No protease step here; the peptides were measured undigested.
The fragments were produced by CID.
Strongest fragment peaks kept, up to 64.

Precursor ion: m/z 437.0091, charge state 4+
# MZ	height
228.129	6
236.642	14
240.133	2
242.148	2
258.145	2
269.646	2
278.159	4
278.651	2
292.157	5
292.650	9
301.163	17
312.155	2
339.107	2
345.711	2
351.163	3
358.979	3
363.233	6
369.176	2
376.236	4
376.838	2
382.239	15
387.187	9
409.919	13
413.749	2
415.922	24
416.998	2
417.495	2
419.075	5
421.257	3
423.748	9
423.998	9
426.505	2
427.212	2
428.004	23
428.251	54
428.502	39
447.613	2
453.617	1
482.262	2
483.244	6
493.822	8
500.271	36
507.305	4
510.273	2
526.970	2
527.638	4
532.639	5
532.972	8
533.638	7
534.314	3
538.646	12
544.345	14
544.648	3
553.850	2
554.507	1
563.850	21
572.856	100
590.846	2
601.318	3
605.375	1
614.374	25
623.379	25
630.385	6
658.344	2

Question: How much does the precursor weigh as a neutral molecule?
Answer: M = (m/z − 1.00728) × 4 = 1744.007 Da.

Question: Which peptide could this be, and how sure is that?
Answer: KEEITGTLRKDKTLL, secure, 99%

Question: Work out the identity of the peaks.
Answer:
mz,ion
240.13,b2-H2O
258.15,b2
292.16,b5-H2O++
292.65,b5-NH3++
301.16,b5++
363.23,y9+++
369.18,b3-H2O
382.24,y10+++
387.19,b3
415.92,y11+++
453.62,y12+++
482.26,b4-H2O
483.24,b4-NH3
493.82,y8++
500.27,b4
538.65,b14+++
544.35,y9++
563.85,y10-H2O++
572.86,y10++
601.32,b5
614.37,y11-H2O++
623.38,y11++
658.34,b6

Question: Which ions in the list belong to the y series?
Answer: y8, y9, y10, y11 and y12.

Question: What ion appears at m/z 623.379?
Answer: Ion y11++ is the peak at m/z 623.379: the last 11 residues (TGTLRKDKTLL), charge 2+.

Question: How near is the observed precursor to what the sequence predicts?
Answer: From the calculated m/z, 437.0096, an error of -1.2 ppm follows.

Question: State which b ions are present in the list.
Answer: b2, b3, b4, b5, b6 and b14.